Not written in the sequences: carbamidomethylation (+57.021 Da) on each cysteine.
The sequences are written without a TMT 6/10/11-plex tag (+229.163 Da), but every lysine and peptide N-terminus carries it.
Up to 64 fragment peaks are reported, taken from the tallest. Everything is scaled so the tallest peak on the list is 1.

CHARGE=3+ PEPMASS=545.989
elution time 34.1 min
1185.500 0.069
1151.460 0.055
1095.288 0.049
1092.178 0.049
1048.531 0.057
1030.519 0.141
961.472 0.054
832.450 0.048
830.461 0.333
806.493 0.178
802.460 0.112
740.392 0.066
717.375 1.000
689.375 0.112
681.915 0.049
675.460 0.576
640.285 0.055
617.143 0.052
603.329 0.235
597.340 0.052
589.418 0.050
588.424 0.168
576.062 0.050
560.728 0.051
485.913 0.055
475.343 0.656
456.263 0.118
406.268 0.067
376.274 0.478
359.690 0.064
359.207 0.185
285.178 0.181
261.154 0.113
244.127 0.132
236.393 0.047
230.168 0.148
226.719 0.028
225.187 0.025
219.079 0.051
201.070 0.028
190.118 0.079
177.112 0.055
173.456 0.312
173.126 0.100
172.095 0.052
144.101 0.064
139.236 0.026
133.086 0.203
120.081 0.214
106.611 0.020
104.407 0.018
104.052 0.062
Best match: EPFNIMSIVK
Match confidence: confident
Modified residues: only the fixed ones
Formula: C70[13C]8H128N14[15N]2O19S
Theoretical neutral mass: 1634.9471 Da
Share of listed intensity explained: 67%
Bonds covered: 9 of 9
Measured neutral mass: 1634.945 Da
Order taken from the database: none
Peak identities: 376.274 is y1 | 475.343 is y2 | 588.424 is y3 | 675.460 is y4 | 806.493 is y5 | 359.207 is b1 | 456.263 is b2 | 603.329 is b3 | 717.375 is b4 | 830.461 is b5 | 1048.531 is b7 | 1030.519 is b7-H2O | 689.375 is a4 | 802.460 is a5 | 201.070 is internal MS-H2O | 219.079 is internal MS | 104.052 is immonium M | 120.081 is immonium F | 230.168 is whole tag

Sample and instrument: Sample: Arabidopsis thaliana. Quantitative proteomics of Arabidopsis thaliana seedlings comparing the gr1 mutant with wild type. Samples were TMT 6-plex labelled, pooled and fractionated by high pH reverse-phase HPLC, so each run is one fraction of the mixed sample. Sample conditions: material: seedling. Peptides were generated by digestion with trypsin. Instrument = Q Exactive; fragmentation = HCD.